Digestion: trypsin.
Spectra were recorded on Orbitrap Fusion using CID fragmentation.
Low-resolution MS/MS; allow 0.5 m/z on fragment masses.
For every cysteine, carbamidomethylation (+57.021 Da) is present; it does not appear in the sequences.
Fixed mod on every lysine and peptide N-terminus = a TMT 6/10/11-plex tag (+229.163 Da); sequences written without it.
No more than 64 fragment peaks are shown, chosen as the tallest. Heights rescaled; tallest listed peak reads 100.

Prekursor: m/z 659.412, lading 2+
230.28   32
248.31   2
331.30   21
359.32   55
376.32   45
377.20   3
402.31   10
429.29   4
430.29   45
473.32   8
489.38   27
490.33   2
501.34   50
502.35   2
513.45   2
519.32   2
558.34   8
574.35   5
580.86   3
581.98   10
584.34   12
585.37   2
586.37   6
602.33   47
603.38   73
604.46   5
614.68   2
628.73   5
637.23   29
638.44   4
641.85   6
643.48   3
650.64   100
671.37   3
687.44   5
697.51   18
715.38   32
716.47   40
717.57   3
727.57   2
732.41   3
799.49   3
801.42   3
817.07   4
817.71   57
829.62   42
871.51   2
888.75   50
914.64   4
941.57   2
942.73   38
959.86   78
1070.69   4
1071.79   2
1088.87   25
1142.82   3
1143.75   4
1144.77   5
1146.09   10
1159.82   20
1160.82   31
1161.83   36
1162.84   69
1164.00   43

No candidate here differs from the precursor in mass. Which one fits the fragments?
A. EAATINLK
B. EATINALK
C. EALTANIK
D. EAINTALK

Choice A, EAATINLK. The b and y ions that match come to 14 for A, 8 for B, 10 for C and 9 for D.

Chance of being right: 0.99
Annotated peaks:
376.32: y1
489.38: y2
603.38: y3
716.47: y4
817.71: y5
888.75: y6
959.86: y7
359.32: b1
430.29: b2
501.34: b3
602.33: b4
715.38: b5
829.62: b6
942.73: b7
586.37: y3-17
799.49: y5-18
941.57: y7-18
584.34: b4-18
697.51: b5-18
331.30: a1
402.31: a2
473.32: a3
574.35: a4
687.44: a5
801.42: a6
914.64: a7
650.64: prec-18(2+)
377.20: y1 isotope
490.33: y2 isotope
502.35: b3 isotope
604.46: y3 isotope
717.57: y4 isotope